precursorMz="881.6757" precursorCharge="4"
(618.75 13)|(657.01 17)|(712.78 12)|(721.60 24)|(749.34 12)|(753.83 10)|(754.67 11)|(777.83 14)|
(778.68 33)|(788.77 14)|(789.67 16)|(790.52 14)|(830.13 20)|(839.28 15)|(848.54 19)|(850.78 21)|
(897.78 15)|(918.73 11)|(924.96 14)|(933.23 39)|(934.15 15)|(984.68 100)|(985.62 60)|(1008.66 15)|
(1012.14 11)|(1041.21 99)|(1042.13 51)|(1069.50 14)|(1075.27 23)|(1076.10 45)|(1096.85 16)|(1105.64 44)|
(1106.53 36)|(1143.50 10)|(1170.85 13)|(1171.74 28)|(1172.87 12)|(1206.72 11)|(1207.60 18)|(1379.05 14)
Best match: GIKPQKDPDMAMEICATDAVDDMEEGLKVLMK picked at isotope +2 - highly likely
Taxon: Homo sapiens
Measured neutral mass: 3522.674 Da (M+2 peak)
Peak labels:
b12^2 or y18^3	657.01
b13^2	721.60
b7-H2O	749.34
b14^2	777.83
y14^2	789.67
y23^3	848.54
y16^2	897.78
y17^2	933.23
y18^2	984.68
b19^2	1008.66
y19^2	1041.21
y29^3	1075.27
y20^2	1105.64
y21^2	1170.85
y22^2	1206.72

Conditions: Material from Homo sapiens was analysed. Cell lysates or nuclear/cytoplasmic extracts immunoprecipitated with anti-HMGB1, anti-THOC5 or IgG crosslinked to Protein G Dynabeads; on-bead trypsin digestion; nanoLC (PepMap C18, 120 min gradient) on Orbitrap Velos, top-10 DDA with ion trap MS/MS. Recorded for this sample: material: cancer cells. Digestion was done with trypsin. Fragment spectra were generated by CID and measured on LTQ Orbitrap Velos. Fragment m/z values are accurate only to about 0.5.